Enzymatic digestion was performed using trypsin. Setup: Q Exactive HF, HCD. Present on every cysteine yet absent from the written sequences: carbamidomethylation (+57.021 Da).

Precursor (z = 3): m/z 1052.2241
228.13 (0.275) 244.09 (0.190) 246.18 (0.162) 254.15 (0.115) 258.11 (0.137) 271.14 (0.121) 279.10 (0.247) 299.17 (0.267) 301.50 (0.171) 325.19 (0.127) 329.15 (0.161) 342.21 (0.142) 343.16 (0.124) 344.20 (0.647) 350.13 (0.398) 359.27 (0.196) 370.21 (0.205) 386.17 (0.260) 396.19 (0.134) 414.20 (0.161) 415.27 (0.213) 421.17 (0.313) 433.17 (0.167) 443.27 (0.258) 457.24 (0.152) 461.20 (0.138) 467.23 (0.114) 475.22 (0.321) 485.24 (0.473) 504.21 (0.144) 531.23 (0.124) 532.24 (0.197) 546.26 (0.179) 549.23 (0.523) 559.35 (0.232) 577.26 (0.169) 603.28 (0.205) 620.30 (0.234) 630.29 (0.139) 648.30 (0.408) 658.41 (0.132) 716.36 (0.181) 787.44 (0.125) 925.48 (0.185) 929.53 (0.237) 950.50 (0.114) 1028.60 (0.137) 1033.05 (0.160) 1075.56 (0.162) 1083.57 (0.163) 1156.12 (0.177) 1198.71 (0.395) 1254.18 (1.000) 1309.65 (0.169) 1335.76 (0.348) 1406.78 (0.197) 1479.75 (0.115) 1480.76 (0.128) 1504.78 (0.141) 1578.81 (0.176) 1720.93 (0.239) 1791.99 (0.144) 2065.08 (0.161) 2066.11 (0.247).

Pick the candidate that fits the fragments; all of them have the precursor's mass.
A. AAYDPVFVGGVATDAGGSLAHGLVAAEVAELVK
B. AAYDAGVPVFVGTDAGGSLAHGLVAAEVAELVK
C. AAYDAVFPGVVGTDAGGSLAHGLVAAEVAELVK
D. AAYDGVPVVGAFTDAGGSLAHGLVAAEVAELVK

B. Looking at matched b and y ions, we get 13 for A, 19 for B, 15 for C and 14 for D.

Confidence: 0.99
Interpreted peaks: [(1254.18, "y26^2"), (344.20, "internal PVF"), (549.23, "b6"), (648.30, "b7"), (350.13, "internal AYD"), (1198.71, "y12"), (1335.76, "y13"), (421.17, "b4"), (228.13, "internal AGV"), (443.27, "internal VPVF"), (1720.93, "y18"), (929.53, "y9"), (620.30, "a7"), (559.35, "y5"), (1406.78, "y14"), (359.27, "y3"), (244.09, "internal DAG"), (1156.12, "y24^2"), (246.18, "y2"), (2065.08, "y22"), (1033.05, "y22^2"), (1791.99, "y19"), (1504.78, "b32^2"), (630.29, "b7-18"), (1028.60, "y10"), (658.41, "y6"), (325.19, "internal AGVP"), (343.16, "internal DAGV"), (531.23, "b6-18"), (254.15, "internal GVP"), (950.50, "y30^3")]